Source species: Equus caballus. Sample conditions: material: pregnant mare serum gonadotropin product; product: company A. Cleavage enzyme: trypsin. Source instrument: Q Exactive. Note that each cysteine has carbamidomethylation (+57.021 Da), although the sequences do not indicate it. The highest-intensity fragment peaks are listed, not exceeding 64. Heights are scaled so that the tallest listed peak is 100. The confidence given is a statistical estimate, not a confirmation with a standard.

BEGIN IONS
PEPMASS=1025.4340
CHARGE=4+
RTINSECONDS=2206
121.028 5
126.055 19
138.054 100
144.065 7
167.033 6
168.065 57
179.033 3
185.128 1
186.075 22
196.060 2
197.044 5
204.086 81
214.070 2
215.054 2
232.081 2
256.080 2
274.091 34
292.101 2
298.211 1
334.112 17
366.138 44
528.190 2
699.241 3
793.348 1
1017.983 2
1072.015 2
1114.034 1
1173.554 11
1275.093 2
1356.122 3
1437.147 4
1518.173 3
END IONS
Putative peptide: unassigned